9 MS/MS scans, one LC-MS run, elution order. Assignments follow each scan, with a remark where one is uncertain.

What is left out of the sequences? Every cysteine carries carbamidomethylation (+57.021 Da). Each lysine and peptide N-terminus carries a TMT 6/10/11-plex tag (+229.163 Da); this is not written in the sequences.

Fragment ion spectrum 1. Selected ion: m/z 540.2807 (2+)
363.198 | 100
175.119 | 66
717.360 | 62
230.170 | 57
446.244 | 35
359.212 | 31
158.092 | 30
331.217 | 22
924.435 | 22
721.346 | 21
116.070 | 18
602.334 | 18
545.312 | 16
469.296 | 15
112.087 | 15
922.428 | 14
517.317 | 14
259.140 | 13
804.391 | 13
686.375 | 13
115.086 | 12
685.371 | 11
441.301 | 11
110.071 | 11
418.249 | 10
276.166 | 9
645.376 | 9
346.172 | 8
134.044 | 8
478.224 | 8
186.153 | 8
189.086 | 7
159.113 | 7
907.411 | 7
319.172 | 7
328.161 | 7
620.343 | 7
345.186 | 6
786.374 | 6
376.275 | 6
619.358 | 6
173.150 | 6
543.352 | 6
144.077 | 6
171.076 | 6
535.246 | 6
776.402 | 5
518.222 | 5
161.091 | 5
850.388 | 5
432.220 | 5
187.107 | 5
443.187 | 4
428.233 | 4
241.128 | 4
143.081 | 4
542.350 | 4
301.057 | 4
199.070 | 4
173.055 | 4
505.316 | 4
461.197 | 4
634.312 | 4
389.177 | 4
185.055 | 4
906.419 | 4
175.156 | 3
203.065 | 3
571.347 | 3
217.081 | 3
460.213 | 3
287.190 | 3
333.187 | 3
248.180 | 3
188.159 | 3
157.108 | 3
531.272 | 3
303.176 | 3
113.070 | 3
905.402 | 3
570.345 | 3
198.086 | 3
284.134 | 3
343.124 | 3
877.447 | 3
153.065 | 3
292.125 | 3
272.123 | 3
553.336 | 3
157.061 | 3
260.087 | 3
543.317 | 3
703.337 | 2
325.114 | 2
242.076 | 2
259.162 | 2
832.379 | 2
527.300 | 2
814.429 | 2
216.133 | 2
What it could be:
1. ESQETTR, uncertain
Marked peaks: 175.119 (y1); 230.170 (cleaved tag); 446.244 (b2); 359.212 (b1); 158.092 (y1-NH3); 331.217 (a1); 721.346 (y6); 112.087 (imm. R-NH3); 259.140 (y2-NH3); 804.391 (b5); 418.249 (a2); 276.166 (y2); 786.374 (b5-H2O); 776.402 (a5); 428.233 (b2-H2O); 634.312 (y5); 157.108 (y1-H2O); 531.272 (p-H2O^2); 703.337 (b4)

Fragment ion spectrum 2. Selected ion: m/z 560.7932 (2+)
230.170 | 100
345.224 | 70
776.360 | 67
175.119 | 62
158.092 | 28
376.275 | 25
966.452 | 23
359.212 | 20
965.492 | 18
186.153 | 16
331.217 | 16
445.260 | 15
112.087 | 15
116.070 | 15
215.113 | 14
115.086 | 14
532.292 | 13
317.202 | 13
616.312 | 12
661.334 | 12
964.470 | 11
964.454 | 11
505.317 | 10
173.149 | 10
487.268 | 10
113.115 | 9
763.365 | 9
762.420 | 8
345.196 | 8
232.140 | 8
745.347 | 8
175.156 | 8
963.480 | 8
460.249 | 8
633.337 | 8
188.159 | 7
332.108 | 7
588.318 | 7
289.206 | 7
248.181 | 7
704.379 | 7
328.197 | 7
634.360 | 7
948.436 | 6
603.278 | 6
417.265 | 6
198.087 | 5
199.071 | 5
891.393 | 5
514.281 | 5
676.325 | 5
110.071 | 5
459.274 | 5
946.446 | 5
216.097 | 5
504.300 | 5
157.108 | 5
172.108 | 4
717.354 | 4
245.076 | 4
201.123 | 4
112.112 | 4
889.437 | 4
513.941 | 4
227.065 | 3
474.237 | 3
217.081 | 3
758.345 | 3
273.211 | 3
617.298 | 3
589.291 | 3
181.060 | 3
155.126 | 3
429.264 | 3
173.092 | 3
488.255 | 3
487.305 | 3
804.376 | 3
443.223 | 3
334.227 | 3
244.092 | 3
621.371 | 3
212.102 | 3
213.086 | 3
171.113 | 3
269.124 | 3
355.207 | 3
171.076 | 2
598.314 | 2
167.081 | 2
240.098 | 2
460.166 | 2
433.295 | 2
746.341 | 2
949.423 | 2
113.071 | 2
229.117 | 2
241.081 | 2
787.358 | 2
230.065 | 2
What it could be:
1. SQSEDLGR, secure
Marked peaks: 230.170 (cleaved tag); 345.224 (y3); 776.360 (b5); 175.119 (y1); 158.092 (y1-NH3); 445.260 (b2); 112.087 (imm. R-NH3); 215.113 (y2-NH3); 532.292 (b3); 317.202 (b1); 661.334 (b4); 232.140 (y2); 460.249 (y4); 633.337 (a4); 332.108 (int. SED); 289.206 (a1); 328.197 (y3-NH3); 417.265 (a2); 514.281 (b3-H2O); 676.325 (y6); 504.300 (a3); 157.108 (y1-H2O); 889.437 (b6); 758.345 (b5-H2O); 589.291 (y5); 804.376 (y7); 443.223 (y4-NH3); 460.166 (int. QSED); 787.358 (y7-NH3)

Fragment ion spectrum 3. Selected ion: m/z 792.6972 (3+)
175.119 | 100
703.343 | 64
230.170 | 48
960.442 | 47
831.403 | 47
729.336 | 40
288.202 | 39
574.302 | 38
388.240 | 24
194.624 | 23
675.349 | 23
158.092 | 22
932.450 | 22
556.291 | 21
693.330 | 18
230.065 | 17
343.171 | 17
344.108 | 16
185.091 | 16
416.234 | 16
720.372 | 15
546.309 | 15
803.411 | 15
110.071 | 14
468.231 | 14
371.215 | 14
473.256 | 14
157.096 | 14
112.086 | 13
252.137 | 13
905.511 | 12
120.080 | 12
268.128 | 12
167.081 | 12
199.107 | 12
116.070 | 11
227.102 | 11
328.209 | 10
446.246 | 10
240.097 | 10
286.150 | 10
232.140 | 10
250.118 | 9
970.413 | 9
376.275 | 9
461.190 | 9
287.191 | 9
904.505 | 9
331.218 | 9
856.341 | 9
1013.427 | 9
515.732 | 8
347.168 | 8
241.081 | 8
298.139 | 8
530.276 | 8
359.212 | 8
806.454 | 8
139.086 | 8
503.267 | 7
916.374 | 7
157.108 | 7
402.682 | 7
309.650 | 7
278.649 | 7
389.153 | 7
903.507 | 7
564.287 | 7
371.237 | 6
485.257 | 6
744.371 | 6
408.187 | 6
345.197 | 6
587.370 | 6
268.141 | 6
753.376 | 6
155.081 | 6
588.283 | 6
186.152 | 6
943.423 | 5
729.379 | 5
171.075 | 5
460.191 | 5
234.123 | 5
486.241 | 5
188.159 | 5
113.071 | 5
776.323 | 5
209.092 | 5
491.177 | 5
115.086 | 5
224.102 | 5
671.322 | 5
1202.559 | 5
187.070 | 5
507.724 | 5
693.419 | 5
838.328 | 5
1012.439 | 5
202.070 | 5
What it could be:
1. GEGTEQEPSTTPEADDDGRR, secure
Marked peaks: 175.119 (y1); 703.343 (b5); 230.170 (cleaved tag); 960.442 (b7); 831.403 (b6); 574.302 (b4); 388.240 (y3); 194.624 (y3^2); 675.349 (a5); 158.092 (y1-NH3); 932.450 (a7); 556.291 (b4-H2O); 185.091 (int. PS); 416.234 (b2); 546.309 (a4); 803.411 (a6); 371.215 (y3-NH3); 473.256 (b3); 157.096 (int. PS-CO); 112.086 (imm. R-NH3); 252.137 (y4^2); 167.081 (int. PS-H2O); 199.107 (int. TP); 227.102 (int. EP); 287.191 (b1); 331.218 (y2); 1013.427 (y9-NH3); 515.732 (y9^2); 298.139 (int. PEA); 503.267 (y4); 916.374 (y8-NH3); 157.108 (y1-H2O); 402.682 (y7^2); 309.650 (y5^2); 485.257 (y4-H2O); 943.423 (b7-NH3); 486.241 (y4-NH3); 209.092 (int. EP-H2O); 187.070 (int. EG); 1012.439 (y9-H2O)

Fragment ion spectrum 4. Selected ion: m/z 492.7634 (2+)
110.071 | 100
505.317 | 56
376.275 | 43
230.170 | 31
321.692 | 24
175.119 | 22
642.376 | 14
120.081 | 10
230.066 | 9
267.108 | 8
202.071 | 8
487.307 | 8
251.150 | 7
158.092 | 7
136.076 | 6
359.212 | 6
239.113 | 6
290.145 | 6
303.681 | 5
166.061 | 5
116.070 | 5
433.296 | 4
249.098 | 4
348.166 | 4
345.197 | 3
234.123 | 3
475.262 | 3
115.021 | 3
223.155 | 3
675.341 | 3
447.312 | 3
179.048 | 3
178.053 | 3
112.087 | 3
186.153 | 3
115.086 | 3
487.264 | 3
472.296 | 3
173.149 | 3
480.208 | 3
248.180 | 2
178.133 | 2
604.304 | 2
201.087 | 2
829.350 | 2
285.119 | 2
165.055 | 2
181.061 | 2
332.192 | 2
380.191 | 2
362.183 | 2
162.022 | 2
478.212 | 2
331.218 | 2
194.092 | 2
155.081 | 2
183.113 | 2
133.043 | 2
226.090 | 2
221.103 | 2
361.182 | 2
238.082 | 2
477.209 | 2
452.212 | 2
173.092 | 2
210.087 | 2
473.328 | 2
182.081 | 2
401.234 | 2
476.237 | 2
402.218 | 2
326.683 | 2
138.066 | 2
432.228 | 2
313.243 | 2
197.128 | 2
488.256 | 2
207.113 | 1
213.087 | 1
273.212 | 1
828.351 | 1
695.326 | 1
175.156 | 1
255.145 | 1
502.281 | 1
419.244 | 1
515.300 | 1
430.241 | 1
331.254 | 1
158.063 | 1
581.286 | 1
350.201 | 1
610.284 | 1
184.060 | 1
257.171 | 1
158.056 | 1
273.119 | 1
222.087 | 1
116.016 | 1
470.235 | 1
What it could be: unidentified

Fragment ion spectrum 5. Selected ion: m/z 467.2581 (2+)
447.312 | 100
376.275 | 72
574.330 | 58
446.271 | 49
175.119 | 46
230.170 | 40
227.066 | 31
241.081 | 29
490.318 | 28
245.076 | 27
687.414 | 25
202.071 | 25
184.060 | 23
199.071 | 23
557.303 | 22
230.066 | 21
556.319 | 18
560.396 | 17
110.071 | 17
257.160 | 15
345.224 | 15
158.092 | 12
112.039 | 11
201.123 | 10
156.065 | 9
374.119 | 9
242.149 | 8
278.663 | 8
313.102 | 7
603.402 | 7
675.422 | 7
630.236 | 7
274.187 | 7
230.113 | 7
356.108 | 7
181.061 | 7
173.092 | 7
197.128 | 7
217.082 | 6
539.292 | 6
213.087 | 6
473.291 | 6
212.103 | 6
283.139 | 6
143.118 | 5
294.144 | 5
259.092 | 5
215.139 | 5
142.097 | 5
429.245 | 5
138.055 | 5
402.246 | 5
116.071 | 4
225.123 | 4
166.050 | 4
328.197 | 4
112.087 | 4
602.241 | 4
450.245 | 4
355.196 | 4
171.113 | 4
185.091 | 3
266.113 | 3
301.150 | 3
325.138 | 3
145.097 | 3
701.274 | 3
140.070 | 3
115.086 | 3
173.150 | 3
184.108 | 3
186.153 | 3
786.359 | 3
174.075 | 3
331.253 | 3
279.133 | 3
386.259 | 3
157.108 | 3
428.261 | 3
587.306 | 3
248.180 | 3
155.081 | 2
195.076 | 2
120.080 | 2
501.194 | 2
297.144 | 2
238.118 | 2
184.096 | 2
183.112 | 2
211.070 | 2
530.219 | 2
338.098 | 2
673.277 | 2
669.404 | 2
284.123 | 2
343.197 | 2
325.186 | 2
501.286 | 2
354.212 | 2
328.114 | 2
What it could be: unassigned

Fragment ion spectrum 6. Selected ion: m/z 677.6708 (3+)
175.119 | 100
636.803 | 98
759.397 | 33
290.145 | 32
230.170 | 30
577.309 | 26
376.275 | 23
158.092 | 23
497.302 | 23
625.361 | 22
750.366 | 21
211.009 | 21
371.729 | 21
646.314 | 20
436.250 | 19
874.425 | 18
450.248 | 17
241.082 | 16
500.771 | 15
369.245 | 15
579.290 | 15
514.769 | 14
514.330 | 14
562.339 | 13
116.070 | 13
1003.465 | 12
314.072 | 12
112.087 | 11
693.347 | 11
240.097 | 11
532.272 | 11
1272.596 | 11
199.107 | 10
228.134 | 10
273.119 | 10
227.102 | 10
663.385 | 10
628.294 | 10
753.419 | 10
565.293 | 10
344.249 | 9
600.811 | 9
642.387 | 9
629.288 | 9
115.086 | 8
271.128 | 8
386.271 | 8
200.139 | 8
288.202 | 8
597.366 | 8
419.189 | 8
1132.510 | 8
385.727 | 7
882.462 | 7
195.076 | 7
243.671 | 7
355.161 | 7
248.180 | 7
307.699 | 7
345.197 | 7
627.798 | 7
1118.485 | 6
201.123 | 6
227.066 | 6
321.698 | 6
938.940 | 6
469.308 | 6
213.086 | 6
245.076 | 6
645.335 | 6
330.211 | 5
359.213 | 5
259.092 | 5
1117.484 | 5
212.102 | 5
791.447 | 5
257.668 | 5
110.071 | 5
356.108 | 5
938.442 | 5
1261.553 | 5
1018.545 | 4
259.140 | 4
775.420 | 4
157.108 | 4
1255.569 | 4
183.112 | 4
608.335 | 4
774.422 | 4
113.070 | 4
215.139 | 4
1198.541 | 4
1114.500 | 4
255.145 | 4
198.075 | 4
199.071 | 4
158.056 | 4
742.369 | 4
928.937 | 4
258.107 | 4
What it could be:
1. RQQQEEEDLNLEDR, secure
Marked peaks: 175.119 (y1); 636.803 (b8^2); 759.397 (y6); 290.145 (y2); 230.170 (cleaved tag); 158.092 (y1-NH3); 497.302 (b2-NH3); 625.361 (b3-NH3); 750.366 (b10^2); 646.314 (y5); 874.425 (y7); 450.248 (b5^2); 241.082 (int. EE-H2O); 579.290 (b7^2); 514.769 (b6^2); 514.330 (b2); 1003.465 (y8); 112.087 (imm. R-NH3); 693.347 (b9^2); 240.097 (int. QE-H2O); 532.272 (y4); 1272.596 (b8); 228.134 (int. LN); 273.119 (y2-NH3); 628.294 (b8-H2O^2 13C); 753.419 (b4-NH3); 642.387 (b3); 629.288 (y5-NH3); 386.271 (b1); 200.139 (int. LN-CO); 419.189 (y3); 1132.510 (y9); 385.727 (b4^2); 882.462 (b5-NH3); 627.798 (b8-H2O^2); 227.066 (int. ED-H2O); 321.698 (b3^2); 245.076 (int. ED); 259.092 (int. EE); 257.668 (b2^2); 1261.553 (y10); 157.108 (y1-H2O); 1255.569 (b8-NH3); 1114.500 (y9-H2O); 742.369 (y6-NH3); 928.937 (b13^2); 258.107 (int. QE)

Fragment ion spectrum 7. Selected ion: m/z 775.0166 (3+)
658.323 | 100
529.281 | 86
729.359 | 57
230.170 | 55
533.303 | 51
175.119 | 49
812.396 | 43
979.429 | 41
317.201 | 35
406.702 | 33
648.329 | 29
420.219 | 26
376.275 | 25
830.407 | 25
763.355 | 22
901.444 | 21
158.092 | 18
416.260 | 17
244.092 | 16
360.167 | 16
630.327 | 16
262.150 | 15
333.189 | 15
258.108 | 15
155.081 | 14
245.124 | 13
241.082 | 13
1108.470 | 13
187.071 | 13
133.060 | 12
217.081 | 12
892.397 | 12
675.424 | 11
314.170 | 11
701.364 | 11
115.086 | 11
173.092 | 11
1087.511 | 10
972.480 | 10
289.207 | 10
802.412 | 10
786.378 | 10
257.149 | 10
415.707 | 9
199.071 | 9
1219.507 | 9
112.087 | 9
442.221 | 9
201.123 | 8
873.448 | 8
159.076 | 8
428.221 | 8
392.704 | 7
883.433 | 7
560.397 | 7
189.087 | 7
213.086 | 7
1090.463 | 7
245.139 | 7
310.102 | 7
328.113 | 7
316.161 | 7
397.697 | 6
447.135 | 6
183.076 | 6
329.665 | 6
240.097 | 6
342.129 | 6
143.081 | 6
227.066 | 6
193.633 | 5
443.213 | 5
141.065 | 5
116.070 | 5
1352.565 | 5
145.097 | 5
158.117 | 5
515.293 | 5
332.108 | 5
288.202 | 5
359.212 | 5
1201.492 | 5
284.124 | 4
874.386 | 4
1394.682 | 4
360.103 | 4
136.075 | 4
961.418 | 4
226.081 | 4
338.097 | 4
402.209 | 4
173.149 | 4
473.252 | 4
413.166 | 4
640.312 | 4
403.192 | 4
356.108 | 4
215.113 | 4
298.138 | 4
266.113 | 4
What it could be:
1. SPDEATAADQESEDDLSASR, secure
Marked peaks: 658.323 (b4); 529.281 (b3); 729.359 (b5); 230.170 (cleaved tag); 533.303 (y5); 175.119 (y1); 812.396 (b6-H2O); 979.429 (y9); 317.201 (b1); 648.329 (y6); 420.219 (y4); 830.407 (b6); 763.355 (y7); 901.444 (b7); 158.092 (y1-NH3); 244.092 (int. DQ); 630.327 (a4); 262.150 (y2); 333.189 (y3); 258.108 (int. QE); 155.081 (int. AT-H2O); 245.124 (y2-NH3); 1108.470 (y10); 187.071 (int. AD); 217.081 (int. ES); 892.397 (y8); 701.364 (a5); 115.086 (int. AA-CO); 173.092 (int. AT); 1087.511 (b9); 972.480 (b8); 289.207 (a1); 802.412 (a6); 199.071 (int. ES-H2O); 1219.507 (y11-NH3); 112.087 (imm. R-NH3); 201.123 (int. LS); 873.448 (a7); 159.076 (int. SA); 883.433 (b7-H2O); 189.087 (int. ES-CO); 213.086 (int. PD); 1090.463 (y10-H2O); 316.161 (y3-NH3); 447.135 (int. SEDD); 240.097 (int. QE-H2O); 342.129 (int. PDE); 143.081 (int. AA); 141.065 (int. SA-H2O); 145.097 (int. AT-CO); 515.293 (y5-H2O); 332.108 (int. SED); 874.386 (y8-H2O); 360.103 (int. EDD); 961.418 (y9-H2O); 402.209 (y4-H2O); 413.166 (int. PDEA); 640.312 (b4-H2O); 403.192 (y4-NH3)

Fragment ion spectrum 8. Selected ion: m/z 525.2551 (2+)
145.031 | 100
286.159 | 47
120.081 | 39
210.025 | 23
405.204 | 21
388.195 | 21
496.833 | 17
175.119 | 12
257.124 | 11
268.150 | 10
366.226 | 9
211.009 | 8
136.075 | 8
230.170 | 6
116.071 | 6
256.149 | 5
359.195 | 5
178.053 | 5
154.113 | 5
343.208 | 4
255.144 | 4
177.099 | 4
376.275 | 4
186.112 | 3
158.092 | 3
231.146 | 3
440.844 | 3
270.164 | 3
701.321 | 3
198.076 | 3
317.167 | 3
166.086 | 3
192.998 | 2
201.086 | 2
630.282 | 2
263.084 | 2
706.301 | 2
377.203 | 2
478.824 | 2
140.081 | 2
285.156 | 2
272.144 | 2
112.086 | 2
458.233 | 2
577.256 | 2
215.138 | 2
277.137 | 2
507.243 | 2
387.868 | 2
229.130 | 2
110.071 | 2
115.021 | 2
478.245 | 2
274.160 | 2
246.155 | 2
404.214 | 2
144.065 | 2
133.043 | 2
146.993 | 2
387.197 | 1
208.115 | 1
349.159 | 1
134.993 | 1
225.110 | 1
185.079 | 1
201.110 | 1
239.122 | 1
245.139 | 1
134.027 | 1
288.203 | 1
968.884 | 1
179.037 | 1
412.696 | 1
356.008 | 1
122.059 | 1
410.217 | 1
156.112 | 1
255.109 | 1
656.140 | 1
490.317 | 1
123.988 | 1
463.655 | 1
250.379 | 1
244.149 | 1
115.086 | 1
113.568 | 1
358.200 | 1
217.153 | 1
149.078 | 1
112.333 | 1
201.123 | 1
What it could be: not identified

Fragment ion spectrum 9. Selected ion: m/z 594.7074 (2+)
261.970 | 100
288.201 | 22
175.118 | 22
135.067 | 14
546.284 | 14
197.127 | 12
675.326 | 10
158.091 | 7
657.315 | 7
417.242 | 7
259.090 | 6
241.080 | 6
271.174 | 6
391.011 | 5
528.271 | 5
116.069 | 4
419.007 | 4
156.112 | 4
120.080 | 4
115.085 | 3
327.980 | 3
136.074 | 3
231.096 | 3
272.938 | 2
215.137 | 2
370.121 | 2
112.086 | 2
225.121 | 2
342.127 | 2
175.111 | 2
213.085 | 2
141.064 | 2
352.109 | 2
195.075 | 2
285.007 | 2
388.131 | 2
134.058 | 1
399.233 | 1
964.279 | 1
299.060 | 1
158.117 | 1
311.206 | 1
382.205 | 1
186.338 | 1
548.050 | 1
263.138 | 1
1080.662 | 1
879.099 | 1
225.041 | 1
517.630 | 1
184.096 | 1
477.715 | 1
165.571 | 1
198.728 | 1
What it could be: unidentified

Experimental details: The sample is from Homo sapiens. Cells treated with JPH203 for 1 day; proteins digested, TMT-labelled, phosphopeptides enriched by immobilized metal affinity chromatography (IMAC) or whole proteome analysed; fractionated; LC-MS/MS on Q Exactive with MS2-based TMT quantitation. The sample: strain: KKU-055; material: biliary tract cancer cells; extract: whole proteome. Protein digestion was performed with trypsin. The experiment used Q Exactive as its mass spectrometer.